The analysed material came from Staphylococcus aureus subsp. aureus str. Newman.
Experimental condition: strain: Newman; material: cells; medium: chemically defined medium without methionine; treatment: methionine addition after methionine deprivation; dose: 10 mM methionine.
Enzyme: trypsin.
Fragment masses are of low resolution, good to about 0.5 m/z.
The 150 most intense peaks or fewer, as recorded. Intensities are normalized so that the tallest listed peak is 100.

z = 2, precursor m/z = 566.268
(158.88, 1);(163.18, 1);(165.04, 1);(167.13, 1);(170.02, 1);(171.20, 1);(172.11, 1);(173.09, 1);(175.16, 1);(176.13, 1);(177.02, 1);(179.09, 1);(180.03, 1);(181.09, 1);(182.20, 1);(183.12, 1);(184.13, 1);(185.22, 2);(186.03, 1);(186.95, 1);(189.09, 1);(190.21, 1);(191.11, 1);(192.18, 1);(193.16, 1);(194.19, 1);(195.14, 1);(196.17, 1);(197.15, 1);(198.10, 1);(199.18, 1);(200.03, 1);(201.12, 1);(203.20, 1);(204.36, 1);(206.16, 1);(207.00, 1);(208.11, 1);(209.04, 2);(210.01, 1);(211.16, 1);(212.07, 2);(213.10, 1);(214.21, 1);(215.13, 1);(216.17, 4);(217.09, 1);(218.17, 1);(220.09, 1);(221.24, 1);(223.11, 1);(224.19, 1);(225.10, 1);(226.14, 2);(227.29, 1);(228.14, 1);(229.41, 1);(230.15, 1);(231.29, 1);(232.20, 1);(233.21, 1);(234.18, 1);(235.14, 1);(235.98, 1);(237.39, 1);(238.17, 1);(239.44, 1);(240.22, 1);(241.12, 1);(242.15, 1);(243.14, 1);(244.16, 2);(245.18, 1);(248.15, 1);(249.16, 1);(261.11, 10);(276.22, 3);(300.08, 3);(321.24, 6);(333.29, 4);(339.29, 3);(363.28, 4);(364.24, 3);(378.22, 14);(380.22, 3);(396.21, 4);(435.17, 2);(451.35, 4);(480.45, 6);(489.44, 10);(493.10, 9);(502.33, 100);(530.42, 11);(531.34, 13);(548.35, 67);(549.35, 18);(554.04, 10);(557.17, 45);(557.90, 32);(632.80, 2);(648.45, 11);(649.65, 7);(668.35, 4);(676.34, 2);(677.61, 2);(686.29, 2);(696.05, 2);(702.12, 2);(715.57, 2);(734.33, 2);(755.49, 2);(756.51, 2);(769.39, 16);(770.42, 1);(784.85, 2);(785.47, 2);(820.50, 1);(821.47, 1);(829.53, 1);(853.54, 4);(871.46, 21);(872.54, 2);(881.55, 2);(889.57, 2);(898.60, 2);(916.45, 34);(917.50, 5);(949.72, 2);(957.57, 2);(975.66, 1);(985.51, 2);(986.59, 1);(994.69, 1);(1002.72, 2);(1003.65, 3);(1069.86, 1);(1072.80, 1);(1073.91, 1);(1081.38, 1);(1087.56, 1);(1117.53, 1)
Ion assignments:
* 261.11 = y2 +NK
* 668.35 = y5 +EYD
* 769.39 = y6 +T
* 916.45 = y7 +F
* 216.17 = b2 +SK
* 363.28 = b3 +F
* 756.51 = b6 +TEY
* 871.46 = b7 +D
* 985.51 = b8 +N
* 244.16 = y2-NH3
* 853.54 = b7-H2O
* 557.17 = precursor-H2O 2+
* 770.42 = y6 isotope
* 872.54 = b7 isotope
* 917.50 = y7 isotope
* 986.59 = b8 isotope
First choice: SKFTEYDNK
P(correct): 0.98
Mods: none
Chemical formula: C50H74N12O18
Calculated monoisotopic mass: 1130.5244 Da
Bond coverage: 6 of 8
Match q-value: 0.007
Protein match: Uncharacterized protein (NWMN_1645, A0A0H3K8U0)
Position in protein: 91-99
Protein's organism: Staphylococcus aureus
Precursor neutral mass: 1130.521 Da
Residues whose order the peaks leave open: S1-K2, E5-Y6